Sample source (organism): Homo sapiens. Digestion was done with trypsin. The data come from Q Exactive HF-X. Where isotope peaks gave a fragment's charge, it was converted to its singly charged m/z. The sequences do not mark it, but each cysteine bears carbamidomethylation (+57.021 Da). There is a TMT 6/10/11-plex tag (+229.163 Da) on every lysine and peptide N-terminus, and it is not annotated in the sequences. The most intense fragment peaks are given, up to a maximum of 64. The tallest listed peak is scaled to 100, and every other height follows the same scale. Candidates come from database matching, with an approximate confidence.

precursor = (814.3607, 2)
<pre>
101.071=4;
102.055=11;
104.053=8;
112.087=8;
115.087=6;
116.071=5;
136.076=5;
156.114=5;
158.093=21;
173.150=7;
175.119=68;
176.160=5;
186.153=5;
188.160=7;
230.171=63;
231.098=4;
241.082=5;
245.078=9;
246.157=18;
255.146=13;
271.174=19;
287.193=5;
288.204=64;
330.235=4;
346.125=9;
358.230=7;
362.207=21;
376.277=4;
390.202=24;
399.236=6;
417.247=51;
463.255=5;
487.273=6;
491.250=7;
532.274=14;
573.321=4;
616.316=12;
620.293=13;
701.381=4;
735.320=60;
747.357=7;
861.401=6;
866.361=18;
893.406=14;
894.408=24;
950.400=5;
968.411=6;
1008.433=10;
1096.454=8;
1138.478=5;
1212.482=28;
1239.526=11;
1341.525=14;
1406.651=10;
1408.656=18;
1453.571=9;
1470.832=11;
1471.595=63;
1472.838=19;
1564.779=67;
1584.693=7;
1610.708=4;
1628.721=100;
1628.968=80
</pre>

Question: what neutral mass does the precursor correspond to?
Evaluating 2 × (m/z − 1.00728) gives 1626.707 Da.

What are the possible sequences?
{"CTEDMTEDELR": 0.99}

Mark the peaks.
{"175.119": "y1", "288.204": "y2", "417.247": "y3", "532.274": "y4", "893.406": "y7", "1008.433": "y8", "390.202": "b1", "491.250": "b2", "620.293": "b3", "735.320": "b4", "866.361": "b5", "1096.454": "b7", "158.093": "y1-NH3", "271.174": "y2-NH3", "399.236": "y3-H2O", "362.207": "a1", "463.255": "a2", "346.125": "internal-TED", "102.055": "E immonium", "104.053": "M immonium", "112.087": "R-NH3 immonium", "230.171": "intact tag"}

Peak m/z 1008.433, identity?
m/z 1008.433 is due to y8, that is, the last 8 residues (DMTEDELR), charge 1+.

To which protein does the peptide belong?
TAR DNA-binding protein 43 (TARDBP, Q13148), residues 198 to 208.

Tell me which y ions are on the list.
y1, y2, y3, y4, y7 and y8.